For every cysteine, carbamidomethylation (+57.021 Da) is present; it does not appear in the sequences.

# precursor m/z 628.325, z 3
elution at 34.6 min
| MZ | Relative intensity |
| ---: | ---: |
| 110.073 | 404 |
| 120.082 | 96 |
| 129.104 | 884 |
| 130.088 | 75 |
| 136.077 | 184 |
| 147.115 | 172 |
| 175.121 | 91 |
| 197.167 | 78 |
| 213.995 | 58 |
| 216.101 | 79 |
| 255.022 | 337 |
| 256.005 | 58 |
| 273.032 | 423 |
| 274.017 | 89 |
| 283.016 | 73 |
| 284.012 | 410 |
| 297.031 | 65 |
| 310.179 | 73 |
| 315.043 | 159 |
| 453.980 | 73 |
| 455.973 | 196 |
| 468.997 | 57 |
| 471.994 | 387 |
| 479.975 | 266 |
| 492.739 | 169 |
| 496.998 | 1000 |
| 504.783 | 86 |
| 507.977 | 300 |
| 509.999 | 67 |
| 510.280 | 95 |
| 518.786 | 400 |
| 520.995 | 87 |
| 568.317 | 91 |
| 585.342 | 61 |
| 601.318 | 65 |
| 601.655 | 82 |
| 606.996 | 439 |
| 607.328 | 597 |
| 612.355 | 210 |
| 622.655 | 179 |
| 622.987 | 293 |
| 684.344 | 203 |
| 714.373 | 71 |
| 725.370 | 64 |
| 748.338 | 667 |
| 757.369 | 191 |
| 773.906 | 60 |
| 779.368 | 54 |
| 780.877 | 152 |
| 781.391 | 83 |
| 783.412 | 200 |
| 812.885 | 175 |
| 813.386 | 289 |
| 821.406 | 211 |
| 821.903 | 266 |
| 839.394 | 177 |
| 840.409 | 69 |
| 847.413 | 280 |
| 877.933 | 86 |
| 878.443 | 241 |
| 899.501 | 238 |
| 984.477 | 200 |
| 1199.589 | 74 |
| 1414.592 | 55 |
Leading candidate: KIQSQVSQHVGSM[+15.9949]FYK (confident)
PTMs: oxidation on M13
Monoisotopic mass: 1881.9407 Da
Share of listed intensity explained: 56%
Bonds covered: 9 of 15
Observed mass: 1881.953 Da
Residues the ladder does not order: S4-Q5, V6-Q8, G11-F14
Annotation: 147.115 -> y1, 310.179 -> y2, 748.338 -> y6, 847.413 -> y7, 984.477 -> y8, 492.739 -> y8 2+, 757.369 -> y13 2+, 821.406 -> y14 2+, 877.933 -> y15 2+, 585.342 -> b5, 899.501 -> b8, 518.786 -> b9 2+, 568.317 -> b10 2+, 129.104 -> y1-H2O, 130.088 -> y1-NH3, 684.344 -> y6-CH4SO, 783.412 -> y7-CH4SO, 725.370 -> y13-CH4SO 2+, 812.885 -> y14-NH3 2+, 510.280 -> b9-NH3 2+, 606.996 -> prec-CH4SO 3+, 622.655 -> prec-NH3 3+, 110.073 -> immonium H, 120.082 -> immonium F, 136.077 -> immonium Y, 607.328 -> prec-CH4SO 3+ iso1, 622.987 -> prec-NH3 3+ iso1, 813.386 -> y14-NH3 2+ iso1, 821.903 -> y14 2+ iso1

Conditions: Material from Homo sapiens was analysed. Fragmentation method: HCD.